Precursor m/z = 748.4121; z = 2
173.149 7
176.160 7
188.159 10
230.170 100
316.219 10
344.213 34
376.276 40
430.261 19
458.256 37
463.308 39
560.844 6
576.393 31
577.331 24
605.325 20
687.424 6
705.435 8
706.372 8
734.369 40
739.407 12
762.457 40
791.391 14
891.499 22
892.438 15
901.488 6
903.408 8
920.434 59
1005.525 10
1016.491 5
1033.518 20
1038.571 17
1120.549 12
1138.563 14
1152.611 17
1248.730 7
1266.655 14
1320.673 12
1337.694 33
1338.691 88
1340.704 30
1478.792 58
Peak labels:
ion	m/z
y1 +K[TMT6plex]	376.28
y2 +S	463.31
y3 +I	576.39
y4 +E	705.44
y5 +G	762.46
y6 +E	891.50
y7 +F	1038.57
y8 +N	1152.61
b1 +[TMT6plex]-N	344.21
b2 +N	458.26
b3 +F	605.33
b4 +E	734.37
b5 +G	791.39
b6 +E	920.43
b7 +I	1033.52
b8 +S	1120.55
y4-H2O	687.42
b6-NH3	903.41
b7-NH3	1016.49
a1	316.22
a2	430.26
a3	577.33
a4	706.37
a6	892.44
a7	1005.53
p-H2O^2	739.41
intact tag	230.17
ID: [TMT6plex]-NNFEGEISK[TMT6plex]
Probability correct: 99%
Also possible: nothing close
Mods: a TMT 6/10/11-plex tag on the N-terminus and a TMT 6/10/11-plex tag on K9
Molecular formula: C60[13C]8H108N14[15N]2O21
Matched intensity: 70%
Bond coverage: 8 of 8
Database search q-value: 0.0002
From protein: Protein disulfide-isomerase (P4HB, A0A8C0RUF5)
Organism: Canis lupus

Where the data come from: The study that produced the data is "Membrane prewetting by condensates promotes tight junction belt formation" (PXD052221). Source species: Canis lupus familiaris. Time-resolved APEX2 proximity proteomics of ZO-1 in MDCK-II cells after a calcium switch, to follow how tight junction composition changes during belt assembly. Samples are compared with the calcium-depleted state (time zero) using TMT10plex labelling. Sample details: strain: MDCK-II. Digestion: trypsin. What were the spectra measured on? Orbitrap Fusion Lumos.